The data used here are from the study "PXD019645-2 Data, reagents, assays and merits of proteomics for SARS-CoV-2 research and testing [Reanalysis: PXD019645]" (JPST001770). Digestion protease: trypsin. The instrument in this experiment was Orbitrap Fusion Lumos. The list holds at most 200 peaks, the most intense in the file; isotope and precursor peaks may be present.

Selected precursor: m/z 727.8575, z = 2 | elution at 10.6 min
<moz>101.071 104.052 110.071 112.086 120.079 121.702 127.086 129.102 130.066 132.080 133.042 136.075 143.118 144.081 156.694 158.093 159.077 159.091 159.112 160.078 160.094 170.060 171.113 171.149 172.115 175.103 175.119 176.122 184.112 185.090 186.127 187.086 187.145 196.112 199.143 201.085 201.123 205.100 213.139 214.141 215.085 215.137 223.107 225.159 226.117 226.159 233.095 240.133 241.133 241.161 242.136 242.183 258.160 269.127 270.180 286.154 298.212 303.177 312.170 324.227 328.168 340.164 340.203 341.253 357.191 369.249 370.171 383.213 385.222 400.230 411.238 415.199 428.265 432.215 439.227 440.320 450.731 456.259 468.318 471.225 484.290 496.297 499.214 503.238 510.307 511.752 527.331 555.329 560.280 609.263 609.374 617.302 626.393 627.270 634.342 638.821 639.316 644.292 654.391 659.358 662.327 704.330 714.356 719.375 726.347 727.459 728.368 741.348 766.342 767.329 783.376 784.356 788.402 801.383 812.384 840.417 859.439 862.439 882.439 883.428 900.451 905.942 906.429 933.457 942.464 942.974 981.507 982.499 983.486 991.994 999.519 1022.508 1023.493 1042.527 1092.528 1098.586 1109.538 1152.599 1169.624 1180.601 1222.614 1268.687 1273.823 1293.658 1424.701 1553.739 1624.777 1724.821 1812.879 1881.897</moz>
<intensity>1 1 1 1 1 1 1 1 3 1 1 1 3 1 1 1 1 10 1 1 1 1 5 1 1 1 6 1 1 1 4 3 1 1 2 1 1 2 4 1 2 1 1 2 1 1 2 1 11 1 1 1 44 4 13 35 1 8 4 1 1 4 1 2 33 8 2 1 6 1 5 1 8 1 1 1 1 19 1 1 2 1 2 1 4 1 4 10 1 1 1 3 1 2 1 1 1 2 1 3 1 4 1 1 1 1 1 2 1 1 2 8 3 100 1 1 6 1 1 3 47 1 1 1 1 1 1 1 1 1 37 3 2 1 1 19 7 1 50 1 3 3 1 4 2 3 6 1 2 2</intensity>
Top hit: MTLSYAEYLAHR, 90%
Theoretical neutral mass: 1453.7024 Da
Share of listed intensity explained: 7%
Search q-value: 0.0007
Precursor neutral mass: 1453.700 Da
Assigned peaks:
104.052	Imm-M
110.071	Imm-H
112.086	Imm-R-17
136.075	Imm-Y
158.093	y1-17
175.119	y1
176.122	y1 isotope
205.100	a2
215.085	b2-18
233.095	b2
328.168	b3-18
383.213	y3
415.199	b4-18
496.297	y4
503.238	y8-17^2
511.752	y8^2
659.358	y5
662.327	y11^2
788.402	y6
859.439	y7
1022.508	y8
1109.538	y9
1222.614	y10